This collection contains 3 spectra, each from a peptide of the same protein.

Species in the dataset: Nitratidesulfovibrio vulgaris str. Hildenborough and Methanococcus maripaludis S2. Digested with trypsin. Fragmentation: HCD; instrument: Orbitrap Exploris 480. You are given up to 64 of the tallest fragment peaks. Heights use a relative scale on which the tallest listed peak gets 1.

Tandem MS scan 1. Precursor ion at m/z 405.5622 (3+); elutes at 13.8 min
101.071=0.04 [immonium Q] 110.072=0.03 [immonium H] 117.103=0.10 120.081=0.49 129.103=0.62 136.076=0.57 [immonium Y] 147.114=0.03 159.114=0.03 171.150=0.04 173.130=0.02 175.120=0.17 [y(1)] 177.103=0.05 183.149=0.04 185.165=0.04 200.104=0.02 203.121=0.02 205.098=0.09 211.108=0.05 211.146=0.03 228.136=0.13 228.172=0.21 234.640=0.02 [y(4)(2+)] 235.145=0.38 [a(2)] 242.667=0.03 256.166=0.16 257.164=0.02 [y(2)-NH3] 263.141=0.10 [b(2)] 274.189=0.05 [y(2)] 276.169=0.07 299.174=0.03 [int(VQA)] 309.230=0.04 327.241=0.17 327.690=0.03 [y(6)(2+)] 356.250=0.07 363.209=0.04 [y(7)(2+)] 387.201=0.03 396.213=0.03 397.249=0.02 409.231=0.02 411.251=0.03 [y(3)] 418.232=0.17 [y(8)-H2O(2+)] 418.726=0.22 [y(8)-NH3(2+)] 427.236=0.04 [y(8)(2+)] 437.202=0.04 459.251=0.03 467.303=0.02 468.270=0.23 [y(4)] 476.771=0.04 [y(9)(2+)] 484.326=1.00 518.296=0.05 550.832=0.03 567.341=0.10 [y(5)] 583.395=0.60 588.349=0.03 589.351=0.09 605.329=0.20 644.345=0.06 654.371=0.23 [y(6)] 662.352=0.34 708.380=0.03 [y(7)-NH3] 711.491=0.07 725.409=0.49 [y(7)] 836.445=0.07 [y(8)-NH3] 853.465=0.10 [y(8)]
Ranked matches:
  YVVQASVGHVR | almost certain
Further peaks fit a co-eluting peptide: VKVPIVR, 2+, precursor 405.78. Ions: b(2) 228.172, b(3) 327.241, y(4) 484.326, y(5) 583.395, y(6) 711.491

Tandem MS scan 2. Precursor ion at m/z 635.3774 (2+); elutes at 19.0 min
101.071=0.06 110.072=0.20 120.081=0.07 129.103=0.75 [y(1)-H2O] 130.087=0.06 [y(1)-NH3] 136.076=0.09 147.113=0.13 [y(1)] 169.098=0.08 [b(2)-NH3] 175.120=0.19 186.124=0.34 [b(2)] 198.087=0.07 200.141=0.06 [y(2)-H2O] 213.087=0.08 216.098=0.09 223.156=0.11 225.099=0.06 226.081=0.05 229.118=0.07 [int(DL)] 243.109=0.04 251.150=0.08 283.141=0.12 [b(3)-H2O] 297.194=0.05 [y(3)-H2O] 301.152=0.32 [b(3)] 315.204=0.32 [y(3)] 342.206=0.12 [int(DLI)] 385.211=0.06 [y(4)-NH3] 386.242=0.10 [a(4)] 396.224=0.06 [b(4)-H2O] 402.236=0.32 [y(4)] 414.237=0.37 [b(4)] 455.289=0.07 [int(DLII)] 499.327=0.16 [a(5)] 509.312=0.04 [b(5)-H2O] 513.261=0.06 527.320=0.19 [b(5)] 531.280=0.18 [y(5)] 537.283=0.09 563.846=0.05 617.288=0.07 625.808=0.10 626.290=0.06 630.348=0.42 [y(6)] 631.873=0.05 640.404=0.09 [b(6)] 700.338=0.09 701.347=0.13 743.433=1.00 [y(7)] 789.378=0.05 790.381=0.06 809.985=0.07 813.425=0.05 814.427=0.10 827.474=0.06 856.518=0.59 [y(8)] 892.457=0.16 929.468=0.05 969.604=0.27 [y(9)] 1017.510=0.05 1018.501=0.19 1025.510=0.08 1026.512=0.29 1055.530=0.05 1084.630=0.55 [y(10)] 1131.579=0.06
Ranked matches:
  GKDLIIVESPAK | almost certain

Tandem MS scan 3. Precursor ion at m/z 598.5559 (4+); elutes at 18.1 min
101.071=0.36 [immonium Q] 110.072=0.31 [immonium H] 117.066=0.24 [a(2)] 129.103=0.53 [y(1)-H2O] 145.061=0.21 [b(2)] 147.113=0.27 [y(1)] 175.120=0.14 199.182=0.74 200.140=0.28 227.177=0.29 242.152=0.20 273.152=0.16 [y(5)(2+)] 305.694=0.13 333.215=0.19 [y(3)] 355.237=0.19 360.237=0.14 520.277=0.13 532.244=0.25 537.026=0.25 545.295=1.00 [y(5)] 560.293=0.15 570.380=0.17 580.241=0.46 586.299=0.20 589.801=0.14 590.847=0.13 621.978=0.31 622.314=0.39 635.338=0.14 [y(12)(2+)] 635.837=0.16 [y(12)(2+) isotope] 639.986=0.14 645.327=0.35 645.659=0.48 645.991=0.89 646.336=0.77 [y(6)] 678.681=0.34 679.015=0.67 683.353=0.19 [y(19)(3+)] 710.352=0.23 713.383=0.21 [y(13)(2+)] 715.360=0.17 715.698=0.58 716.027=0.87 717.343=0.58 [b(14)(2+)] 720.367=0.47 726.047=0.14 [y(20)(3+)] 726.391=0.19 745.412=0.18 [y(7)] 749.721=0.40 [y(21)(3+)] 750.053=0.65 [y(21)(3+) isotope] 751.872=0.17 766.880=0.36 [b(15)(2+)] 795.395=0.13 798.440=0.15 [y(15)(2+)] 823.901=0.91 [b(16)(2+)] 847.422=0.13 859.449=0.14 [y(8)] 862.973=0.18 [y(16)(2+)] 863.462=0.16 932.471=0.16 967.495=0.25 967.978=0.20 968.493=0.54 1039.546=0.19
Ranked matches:
  GSAQDAHEAVRPVDVNVTPDSVK | almost certain

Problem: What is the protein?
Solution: DNA topoisomerase 1 (topA, Q725N5, Nitratidesulfovibrio vulgaris).

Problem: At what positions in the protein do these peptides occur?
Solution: GKDLIIVESPAK (2-13), YVVQASVGHVR (25-35), GSAQDAHEAVRPVDVNVTPDSVK (350-372).

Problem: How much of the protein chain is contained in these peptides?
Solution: 46 of 760 residues; coverage 6%.